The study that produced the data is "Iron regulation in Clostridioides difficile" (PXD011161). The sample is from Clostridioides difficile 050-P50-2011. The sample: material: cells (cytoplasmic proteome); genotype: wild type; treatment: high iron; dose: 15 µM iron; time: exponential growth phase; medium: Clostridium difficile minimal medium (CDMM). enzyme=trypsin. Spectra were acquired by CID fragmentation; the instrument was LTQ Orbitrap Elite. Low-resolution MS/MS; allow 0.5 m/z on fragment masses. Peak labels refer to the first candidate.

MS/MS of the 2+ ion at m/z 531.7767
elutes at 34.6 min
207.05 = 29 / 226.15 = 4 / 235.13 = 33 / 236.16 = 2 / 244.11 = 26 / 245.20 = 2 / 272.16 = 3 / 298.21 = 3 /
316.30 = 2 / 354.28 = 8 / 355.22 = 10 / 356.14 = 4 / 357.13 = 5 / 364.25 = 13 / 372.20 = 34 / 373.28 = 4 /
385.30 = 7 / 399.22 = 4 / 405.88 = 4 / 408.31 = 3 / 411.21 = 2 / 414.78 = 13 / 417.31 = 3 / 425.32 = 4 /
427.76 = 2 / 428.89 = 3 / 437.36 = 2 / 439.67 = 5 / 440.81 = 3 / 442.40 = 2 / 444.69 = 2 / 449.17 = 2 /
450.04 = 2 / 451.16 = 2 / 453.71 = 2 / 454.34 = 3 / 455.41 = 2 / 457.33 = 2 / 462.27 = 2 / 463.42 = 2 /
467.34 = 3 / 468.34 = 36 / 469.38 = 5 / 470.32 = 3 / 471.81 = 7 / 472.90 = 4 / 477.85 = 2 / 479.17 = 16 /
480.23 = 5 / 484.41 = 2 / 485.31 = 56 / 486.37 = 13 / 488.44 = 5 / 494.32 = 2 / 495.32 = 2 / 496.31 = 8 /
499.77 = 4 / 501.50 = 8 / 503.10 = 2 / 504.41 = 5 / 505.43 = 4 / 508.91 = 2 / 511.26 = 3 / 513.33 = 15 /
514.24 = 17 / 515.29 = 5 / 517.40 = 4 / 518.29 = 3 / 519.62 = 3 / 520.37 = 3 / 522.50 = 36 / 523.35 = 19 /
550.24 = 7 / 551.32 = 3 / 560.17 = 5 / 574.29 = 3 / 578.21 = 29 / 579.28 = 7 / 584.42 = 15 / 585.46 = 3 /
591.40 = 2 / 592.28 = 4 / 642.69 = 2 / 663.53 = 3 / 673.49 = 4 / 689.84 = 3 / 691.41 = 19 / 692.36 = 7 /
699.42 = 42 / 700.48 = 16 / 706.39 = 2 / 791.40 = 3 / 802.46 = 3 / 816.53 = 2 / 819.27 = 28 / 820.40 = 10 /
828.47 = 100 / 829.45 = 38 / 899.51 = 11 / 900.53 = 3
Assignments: 207.05: a2, 226.15: y2-H2O, 235.13: b2, 244.11: y2, 354.28: y3-H2O, 355.22: y3-NH3, 364.25: b3, 372.20: y3, 373.28: y3 isotope, 414.78: y7(2+), 468.34: y4-NH3, 469.38: y4-NH3 isotope, 479.17: b4, 480.23: b4 isotope, 485.31: y4, 486.37: y4 isotope, 522.50: precursor-H2O(2+), 578.21: b5, 579.28: b5 isotope, 584.42: y5, 585.46: y5 isotope, 691.41: b6, 692.36: b6 isotope, 699.42: y6, 700.48: y6 isotope, 819.27: b7, 820.40: b7 isotope, 828.47: y7, 829.45: y7 isotope, 899.51: y8, 900.53: y8 isotope
Best candidate: YAEDVIQPK
Match probability: 0.99
Mods: none
Formula: C48H75N11O16
Calculated monoisotopic mass: 1061.5393 Da
Bond coverage: 7 of 8
Precursor neutral mass: 1061.539 Da
Order taken from the database: P8-K9